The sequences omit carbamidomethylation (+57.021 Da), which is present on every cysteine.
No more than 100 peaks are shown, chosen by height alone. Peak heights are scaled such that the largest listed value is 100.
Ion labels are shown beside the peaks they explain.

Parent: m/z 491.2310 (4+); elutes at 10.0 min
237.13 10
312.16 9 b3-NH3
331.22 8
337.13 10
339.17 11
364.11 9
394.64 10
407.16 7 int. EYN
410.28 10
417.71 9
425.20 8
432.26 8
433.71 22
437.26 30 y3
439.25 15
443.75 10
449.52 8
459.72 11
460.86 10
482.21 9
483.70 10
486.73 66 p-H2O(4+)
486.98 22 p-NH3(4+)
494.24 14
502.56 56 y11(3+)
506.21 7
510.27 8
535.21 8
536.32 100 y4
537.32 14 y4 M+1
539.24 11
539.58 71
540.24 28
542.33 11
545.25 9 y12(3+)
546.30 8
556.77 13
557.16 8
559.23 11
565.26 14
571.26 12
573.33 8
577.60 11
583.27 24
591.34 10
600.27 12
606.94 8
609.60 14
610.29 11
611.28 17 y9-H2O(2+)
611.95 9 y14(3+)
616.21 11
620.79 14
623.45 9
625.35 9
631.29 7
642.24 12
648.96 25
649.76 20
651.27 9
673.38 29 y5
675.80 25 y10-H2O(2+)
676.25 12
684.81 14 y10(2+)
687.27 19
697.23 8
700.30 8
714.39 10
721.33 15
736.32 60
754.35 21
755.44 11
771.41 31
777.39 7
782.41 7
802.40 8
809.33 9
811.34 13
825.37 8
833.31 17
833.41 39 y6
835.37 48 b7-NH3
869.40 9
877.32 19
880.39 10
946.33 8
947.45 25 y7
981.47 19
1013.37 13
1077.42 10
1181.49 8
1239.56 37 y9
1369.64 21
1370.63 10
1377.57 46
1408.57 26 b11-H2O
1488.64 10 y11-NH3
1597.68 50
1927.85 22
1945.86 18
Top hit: QSIQHEEYNCHVYVR
Certainty: 99%
Alternative assignments: none
Modified residues: only the fixed ones
Elemental formula: C84H124N26O27S
Calculated monoisotopic mass: 1960.8850 Da
Intensity explained: 34%
Backbone bonds with an ion: 10 of 14
Protein: Synaptobrevin protein (AM587_10014908, W2HFU5)
Location: 59-73
Species: Phytophthora nicotianae
Observed mass: 1960.895 Da
Stretches of unproven order: S2-I3, E7-Y8, Y13-R15

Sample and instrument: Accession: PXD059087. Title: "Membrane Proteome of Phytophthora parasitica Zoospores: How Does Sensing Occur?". Organism of origin: Phytophthora nicotianae. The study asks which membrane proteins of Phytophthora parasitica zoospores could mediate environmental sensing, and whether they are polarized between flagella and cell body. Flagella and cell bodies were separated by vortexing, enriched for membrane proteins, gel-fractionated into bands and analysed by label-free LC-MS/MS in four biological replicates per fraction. Sample conditions: material: zoospore flagella membrane fraction; time: zoospore stage; medium: V8 liquid medium, then 2% water agar for 7 days, zoospores released in water; extract: membrane-enriched (Mem-PER), SDS-PAGE gel band in-gel tryptic digest. The protease used was trypsin. Instrument of acquisition: timsTOF Pro.